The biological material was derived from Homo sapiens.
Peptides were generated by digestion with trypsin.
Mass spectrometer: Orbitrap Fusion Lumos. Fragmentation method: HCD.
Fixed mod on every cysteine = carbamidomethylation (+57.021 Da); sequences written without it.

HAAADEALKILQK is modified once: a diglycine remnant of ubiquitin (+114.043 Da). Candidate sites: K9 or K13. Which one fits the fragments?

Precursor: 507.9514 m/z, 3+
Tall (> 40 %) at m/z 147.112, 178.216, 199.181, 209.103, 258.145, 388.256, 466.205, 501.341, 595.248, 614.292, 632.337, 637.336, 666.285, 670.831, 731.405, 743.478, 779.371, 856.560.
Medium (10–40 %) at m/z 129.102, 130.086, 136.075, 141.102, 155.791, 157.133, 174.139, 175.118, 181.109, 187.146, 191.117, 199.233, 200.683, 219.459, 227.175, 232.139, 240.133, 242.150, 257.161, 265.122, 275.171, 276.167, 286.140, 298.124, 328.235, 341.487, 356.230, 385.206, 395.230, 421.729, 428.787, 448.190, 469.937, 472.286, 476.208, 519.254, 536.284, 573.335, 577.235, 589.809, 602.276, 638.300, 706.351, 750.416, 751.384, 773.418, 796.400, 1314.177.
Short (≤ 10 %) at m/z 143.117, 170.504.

It is K9, and not K13, that fits y1 at 147.112, y3 at 388.256 and y4 at 501.341. The modification is placed on K9, which gives HAAADEALK[GG]ILQK.

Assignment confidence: secure, 99%
Fragment matches:
129.102 → y1-H2O
130.086 → y1-NH3
147.112 → y1
181.109 → a2
209.103 → b2
257.161 → y2-H2O
258.145 → y2-NH3
275.171 → y2
298.124 → b6(2+)
388.256 → y3
428.787 → y6(2+)
448.190 → b5-H2O
466.205 → b5
501.341 → y4
577.235 → b6-H2O
595.248 → b6
666.285 → b7
743.478 → y5
779.371 → b8
856.560 → y6